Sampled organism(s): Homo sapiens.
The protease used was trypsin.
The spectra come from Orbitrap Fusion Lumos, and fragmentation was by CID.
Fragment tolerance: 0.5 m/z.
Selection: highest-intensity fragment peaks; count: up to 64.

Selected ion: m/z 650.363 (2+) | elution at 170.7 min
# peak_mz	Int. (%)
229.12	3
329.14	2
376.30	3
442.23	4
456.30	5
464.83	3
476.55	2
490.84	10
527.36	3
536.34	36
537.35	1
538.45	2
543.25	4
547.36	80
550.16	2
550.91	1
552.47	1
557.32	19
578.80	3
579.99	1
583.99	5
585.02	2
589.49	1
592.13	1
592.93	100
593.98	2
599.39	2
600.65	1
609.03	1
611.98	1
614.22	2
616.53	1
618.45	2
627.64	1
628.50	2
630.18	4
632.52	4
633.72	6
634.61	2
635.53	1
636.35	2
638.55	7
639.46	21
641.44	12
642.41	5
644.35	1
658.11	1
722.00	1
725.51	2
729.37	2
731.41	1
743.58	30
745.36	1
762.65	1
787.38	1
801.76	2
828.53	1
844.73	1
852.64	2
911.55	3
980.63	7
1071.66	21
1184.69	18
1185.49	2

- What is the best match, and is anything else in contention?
  [+229.1629]-ILDATPAC[+57.0215]LP
Estimated confidence: near certain
Not ruled out: -

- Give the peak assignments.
  229.12 = y2 | 442.23 = y4-H2O | 456.30 = b2 | 543.25 = a3 | 557.32 = y5 | 641.44 = precursor-H2O++ | 743.58 = b5 | 911.55 = b7 | 1071.66 = b8 | 1184.69 = b9

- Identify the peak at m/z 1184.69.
  The signal at m/z 1184.69 is annotated b9: the first 9 residues (ILDATPACL), charge 1+.

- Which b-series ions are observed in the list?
  b2, b5, b7, b8 and b9.

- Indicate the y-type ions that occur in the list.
  y2 and y5.

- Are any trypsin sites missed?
  Missed sites: 0.